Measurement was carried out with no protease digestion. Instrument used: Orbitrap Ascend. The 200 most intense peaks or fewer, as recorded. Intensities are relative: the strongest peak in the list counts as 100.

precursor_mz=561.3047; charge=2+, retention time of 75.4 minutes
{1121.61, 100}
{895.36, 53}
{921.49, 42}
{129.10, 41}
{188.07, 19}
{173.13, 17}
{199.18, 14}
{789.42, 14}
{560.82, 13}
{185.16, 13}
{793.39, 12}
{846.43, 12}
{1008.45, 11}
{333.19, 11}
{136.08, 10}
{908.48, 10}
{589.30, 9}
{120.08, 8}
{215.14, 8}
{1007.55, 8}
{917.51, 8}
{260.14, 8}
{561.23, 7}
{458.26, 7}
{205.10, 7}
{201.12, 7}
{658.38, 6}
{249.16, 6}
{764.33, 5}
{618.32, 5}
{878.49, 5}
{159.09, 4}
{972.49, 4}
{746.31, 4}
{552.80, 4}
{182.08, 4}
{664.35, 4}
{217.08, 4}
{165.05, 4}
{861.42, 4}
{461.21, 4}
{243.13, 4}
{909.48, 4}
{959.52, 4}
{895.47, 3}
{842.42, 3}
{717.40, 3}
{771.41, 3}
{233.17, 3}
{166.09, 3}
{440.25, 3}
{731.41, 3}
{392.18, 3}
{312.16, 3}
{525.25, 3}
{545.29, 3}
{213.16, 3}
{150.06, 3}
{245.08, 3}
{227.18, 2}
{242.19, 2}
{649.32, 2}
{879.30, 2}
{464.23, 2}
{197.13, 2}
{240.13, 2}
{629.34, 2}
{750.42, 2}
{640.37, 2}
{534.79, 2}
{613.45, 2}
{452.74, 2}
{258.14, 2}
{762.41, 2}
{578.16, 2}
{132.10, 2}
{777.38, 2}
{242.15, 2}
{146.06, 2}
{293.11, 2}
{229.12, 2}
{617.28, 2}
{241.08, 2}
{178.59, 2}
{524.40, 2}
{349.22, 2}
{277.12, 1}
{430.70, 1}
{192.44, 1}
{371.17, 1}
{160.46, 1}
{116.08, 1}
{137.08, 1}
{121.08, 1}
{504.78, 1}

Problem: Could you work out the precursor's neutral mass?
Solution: (m/z − 1.00728) × 2 = 1120.595 Da.

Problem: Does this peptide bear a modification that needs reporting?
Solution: Negative.

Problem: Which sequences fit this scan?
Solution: SLKESIMKW
How sure: 99%

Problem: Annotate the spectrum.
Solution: immonium W 159.09, a2 173.13, b2 201.12, y1 205.10, y2 333.19, b4-H2O 440.25, y7-NH3++ 452.74, b4 458.26, int ESIM 461.21, y3 464.23, b5 545.29, p-NH3++ 552.80, b6-H2O 640.37, b6 658.38, y5 664.35, b7-H2O 771.41, b7 789.42, y6 793.39, b8 917.51, y7 921.49, p 1121.61

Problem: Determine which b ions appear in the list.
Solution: b2, b4, b5, b6, b7 and b8.

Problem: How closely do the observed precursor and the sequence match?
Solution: m/z (calc) = 561.3048; error = -0.2 ppm.

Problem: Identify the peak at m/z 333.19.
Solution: It is y2 at m/z 333.19: the last 2 residues (KW), charge 1+.